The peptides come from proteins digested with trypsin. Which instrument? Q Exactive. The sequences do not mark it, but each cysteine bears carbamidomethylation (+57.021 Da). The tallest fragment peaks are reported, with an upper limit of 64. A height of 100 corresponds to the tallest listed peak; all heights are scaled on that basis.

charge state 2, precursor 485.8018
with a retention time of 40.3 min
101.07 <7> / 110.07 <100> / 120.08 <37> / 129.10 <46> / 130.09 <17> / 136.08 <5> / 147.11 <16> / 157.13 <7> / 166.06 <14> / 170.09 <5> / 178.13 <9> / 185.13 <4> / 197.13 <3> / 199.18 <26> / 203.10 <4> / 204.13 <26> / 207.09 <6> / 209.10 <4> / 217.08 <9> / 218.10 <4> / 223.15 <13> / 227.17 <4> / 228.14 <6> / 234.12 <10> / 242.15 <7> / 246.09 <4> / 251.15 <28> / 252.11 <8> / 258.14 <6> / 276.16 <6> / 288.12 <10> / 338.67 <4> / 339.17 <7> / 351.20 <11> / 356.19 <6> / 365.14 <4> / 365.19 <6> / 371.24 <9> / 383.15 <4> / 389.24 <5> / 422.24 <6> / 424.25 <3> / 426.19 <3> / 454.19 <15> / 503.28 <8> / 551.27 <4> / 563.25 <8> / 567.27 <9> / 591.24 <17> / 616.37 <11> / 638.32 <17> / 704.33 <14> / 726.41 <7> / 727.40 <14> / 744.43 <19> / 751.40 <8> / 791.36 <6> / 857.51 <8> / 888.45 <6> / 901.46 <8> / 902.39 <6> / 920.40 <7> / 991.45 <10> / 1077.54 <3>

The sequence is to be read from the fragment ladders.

The neutral mass calculated from the precursor m/z 485.8018 and charge 2+ is 969.589 Da.

y series from the C-terminal end, starting value H2O + H+ (19.018):
y1 147.11: +128.09 = K
y2 276.16: +129.05 = E
y3 389.24: +113.08 = L/I
y4 503.28: +114.04 = N
y5 616.37: +113.09 = L/I
y6 744.43: +128.06 = Q
y7 857.51: +113.08 = L/I
What remains between the final y ion and the whole peptide (MH+)? 113.09 = L/I

Match: ILQLNIEK, calculated mass 969.586 Da. Note that the steps do not separate L from I.

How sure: very strong, 99%
Ion assignments: 129.10: y1-H2O, 130.09: y1-NH3, 147.11: y1, 199.18: a2, 227.17: b2, 258.14: y2-H2O, 276.16: y2, 356.19: internal-QLN, 389.24: y3, 503.28: y4, 616.37: y5, 726.41: y6-H2O, 727.40: y6-NH3, 744.43: y6, 857.51: y7
Looks chimeric with: LHNMAHLSEAFGK (3+), giving 204.13: y2, 251.15: b2, 351.20: y3, 365.19: b3, 422.24: y4, 567.27: b5, 638.32: y6, 704.33: b6, 751.40: y7, 888.45: y8